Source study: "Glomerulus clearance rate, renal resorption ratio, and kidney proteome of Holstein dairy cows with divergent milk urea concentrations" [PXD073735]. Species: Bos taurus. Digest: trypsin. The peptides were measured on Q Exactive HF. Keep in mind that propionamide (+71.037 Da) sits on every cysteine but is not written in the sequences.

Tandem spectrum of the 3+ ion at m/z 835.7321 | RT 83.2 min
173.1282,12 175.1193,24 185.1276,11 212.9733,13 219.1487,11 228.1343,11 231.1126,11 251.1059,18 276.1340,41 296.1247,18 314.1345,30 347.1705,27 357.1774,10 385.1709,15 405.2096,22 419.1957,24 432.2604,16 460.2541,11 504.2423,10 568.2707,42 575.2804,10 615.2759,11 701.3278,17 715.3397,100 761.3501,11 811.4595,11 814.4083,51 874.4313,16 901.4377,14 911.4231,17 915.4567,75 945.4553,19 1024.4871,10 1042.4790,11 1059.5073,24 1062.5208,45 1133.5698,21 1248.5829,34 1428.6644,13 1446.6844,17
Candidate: AGFALDEGLANPTDAFTVFYSE(me)R - 0.90
Chemical formula: C114H165N27O37
Calculated mass: 2504.1860 Da
Bonds covered: 18 of 22
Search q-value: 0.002
From protein: N-acyl-aliphatic-L-amino acid amidohydrolase (ACY1, F1MR63)
Protein positions: 186-208
Protein's organism: Bos taurus
What each peak is: 175.1193 [y1], 185.1276 [AL internal], 276.1340 [b3], 296.1247 [PTD-18 internal], 314.1345 [PTD internal], 347.1705 [b4], 385.1709 [PTDA internal], 405.2096 [y3], 432.2604 [a5], 460.2541 [b5], 568.2707 [y4], 575.2804 [b6], 715.3397 [y5], 761.3501 [b8], 814.4083 [y6], 874.4313 [b9], 901.4377 [y16^2], 915.4567 [y7], 945.4553 [b10], 1042.4790 [b11-17], 1059.5073 [b11], 1062.5208 [y8], 1133.5698 [y9], 1248.5829 [y10], 1428.6644 [y12-18], 1446.6844 [y12]